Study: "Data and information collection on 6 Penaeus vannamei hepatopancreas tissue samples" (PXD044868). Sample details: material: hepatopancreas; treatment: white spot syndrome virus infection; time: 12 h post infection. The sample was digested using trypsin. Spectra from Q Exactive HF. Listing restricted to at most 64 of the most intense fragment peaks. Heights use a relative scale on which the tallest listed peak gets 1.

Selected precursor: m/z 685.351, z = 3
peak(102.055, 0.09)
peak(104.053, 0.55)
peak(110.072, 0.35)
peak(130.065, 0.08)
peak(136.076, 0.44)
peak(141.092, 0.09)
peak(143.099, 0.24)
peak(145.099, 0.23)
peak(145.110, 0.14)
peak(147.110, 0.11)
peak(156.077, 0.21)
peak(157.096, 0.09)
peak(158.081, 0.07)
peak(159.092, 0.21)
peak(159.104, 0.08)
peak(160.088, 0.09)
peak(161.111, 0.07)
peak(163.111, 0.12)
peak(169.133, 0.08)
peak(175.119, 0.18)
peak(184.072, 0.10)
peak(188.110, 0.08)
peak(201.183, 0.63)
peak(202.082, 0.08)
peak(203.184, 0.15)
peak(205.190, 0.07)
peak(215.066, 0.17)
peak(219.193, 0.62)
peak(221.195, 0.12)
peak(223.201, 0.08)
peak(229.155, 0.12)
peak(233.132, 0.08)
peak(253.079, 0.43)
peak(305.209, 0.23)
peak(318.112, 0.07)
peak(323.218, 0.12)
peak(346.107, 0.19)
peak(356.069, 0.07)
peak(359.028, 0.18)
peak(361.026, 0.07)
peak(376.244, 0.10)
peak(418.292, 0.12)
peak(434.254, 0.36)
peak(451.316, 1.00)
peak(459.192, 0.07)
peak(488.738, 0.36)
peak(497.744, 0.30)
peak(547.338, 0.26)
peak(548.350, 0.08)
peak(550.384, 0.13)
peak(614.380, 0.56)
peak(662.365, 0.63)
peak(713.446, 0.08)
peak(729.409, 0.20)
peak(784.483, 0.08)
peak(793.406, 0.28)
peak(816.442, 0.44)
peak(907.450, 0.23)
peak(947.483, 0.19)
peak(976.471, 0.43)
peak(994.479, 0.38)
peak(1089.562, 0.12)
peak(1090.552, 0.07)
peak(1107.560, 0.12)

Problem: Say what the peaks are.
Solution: y1 = 451.32, b3 = 662.37, y2 = 614.38, M immonium = 104.05, y4 = 816.44, Y immonium = 136.08, b6-18 = 976.47, b6 = 994.48, b1 = 434.25, b4 = 793.41, b2 = 547.34, cleaved tag = 305.21, b5 = 907.45, y3 = 729.41, y5 = 947.48, b7 = 1107.56, b7-18 = 1089.56, int. NS-18 = 184.07, E immonium = 102.06, int. NS = 202.08, b7-17 = 1090.55

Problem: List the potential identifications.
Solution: [+304.2054]-EIDMNSLMSDYK[+304.2054], 0.99

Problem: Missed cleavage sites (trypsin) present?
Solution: Missed sites: 0.